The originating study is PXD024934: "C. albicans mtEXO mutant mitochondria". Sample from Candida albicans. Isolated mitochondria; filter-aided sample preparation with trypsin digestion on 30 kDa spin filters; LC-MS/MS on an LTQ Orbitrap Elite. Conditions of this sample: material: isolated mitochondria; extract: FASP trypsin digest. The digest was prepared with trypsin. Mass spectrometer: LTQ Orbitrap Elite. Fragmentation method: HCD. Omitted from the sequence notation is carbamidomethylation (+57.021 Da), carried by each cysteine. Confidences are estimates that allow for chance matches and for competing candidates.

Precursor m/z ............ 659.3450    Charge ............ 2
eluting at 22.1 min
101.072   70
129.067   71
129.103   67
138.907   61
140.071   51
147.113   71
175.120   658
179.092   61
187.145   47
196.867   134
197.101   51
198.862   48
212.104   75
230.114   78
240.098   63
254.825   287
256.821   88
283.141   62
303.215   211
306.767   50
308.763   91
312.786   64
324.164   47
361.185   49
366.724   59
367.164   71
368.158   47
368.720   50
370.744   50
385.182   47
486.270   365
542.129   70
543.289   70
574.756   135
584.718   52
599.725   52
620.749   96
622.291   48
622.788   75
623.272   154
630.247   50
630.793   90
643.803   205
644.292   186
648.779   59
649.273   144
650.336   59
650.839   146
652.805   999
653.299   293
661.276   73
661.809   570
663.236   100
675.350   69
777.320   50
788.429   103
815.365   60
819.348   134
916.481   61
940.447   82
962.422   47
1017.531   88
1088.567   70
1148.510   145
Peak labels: 175.12 y1 +R, 303.22 y2 +K, 675.35 y5 +EQD, 788.43 y6 +L, 916.48 y7 +Q, 1017.53 y8 +T, 1088.57 y9 +A, 230.11 b2 +QT, 212.10 b2-H2O, 283.14 b3-H2O, 101.07 a1, 650.34 p-H2O^2, 650.84 p-NH3^2
Proposed peptide: QTATQLEQDKR (confident)
PTMs: none
Calculated mass: 1316.6684 Da
Mass error: +5.3 ppm
Cleavages seen: 7 of 10
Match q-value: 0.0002
Source protein: Processing of GAS1 and ALP protein 2 (CAALFM_CR02700WA, Q5A214)
Neutral mass: 1316.675 Da
Order not fixed by the main ion series: Q1-T2, E7-D9